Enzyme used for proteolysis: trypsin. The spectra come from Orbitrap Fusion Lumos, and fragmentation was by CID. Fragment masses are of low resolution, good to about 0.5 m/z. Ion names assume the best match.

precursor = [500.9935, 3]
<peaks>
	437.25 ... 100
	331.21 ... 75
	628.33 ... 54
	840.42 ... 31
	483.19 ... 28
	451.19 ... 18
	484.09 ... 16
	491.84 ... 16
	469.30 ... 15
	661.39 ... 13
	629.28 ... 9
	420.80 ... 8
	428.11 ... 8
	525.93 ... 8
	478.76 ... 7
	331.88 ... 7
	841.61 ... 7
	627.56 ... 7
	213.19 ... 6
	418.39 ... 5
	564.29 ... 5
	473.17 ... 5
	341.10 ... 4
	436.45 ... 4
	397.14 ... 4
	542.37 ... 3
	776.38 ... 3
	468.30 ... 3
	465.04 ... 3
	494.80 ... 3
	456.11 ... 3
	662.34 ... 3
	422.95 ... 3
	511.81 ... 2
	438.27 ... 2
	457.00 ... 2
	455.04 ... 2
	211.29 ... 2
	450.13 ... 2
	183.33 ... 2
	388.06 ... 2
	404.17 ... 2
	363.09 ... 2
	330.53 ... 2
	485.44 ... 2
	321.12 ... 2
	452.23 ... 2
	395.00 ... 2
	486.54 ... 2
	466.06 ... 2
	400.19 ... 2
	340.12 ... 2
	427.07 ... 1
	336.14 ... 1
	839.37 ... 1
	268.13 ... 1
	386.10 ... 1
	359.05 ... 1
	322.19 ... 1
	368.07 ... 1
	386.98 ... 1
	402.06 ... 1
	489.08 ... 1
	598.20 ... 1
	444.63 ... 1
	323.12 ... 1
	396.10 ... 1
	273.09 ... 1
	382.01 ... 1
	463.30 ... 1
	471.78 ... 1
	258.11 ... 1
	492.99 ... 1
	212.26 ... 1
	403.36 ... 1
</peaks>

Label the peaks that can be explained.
[(331.21, "y3^2"), (420.80, "b5^2"), (437.25, "y5^2"), (451.19, "y1"), (452.23, "y1 iso1"), (469.30, "b6^2"), (525.93, "b7^2"), (542.37, "y7^2"), (564.29, "y2"), (628.33, "b3"), (629.28, "b3 iso1"), (661.39, "y3"), (662.34, "y3 iso1"), (776.38, "y4"), (840.42, "b5"), (841.61, "b5 iso1")]

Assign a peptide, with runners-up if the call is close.
1. [+304.2071]-LPLPDPLK[+304.2071] (confidence 98%)

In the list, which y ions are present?
y1, y2, y3, y4, y5 and y7.

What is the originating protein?
Protein-L-isoaspartate O-methyltransferase domain-containing protein 2 (Pcmtd2, Q8BHD8), residues 343 to 350; the same sequence is also encoded elsewhere (other genes: 1).